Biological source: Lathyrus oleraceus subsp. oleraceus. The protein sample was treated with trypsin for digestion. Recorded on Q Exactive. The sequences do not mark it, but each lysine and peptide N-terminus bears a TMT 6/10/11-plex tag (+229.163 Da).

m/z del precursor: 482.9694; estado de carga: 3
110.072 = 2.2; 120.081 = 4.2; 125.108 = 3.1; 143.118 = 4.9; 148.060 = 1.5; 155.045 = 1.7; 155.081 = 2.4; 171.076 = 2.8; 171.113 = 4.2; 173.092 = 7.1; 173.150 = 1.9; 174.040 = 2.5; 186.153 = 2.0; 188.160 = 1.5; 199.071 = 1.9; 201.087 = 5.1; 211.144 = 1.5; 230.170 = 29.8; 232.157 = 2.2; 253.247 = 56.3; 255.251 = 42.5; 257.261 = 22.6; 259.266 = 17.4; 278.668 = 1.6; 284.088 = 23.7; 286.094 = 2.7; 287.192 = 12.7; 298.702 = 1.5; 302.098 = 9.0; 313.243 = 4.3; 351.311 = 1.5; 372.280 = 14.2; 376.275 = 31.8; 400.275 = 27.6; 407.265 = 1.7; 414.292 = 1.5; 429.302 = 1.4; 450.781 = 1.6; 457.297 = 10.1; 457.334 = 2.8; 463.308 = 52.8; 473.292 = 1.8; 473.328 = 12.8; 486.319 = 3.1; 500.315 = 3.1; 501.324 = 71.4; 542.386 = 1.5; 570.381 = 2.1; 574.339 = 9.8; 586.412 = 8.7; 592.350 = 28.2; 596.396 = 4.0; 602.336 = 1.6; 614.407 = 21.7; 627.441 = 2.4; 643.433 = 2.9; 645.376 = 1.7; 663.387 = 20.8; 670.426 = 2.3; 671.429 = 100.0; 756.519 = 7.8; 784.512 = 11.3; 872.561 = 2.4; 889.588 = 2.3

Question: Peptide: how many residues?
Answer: The peptide has 10 residues.

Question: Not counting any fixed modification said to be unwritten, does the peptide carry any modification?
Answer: None to report.

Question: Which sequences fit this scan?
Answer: GLTIGLAESK, firm, 99%

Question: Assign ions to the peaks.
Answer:
143.118 int. IG-CO
171.113 int. IG
173.092 int. AE-CO
201.087 int. AE
230.170 whole tag
232.157 y2++
287.192 b1+
372.280 a2+
376.275 y1+
400.275 b2+
463.308 y2+
473.328 a3+
501.324 b3+
574.339 y3-H2O+
586.412 a4+
592.350 y3+
596.396 b4-H2O+
614.407 b4+
643.433 a5+
645.376 y4-H2O+
663.387 y4+
671.429 b5+
756.519 a6+
784.512 b6+

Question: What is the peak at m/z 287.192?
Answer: Ion: b1+. m/z: 287.192. Corresponds to the first residue (G), charge 1+.

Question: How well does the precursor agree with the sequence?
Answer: Computed m/z 482.9693, giving +0.3 ppm error.

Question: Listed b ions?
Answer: b1, b2, b3, b4, b5 and b6.

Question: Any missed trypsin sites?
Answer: Missed sites: 0.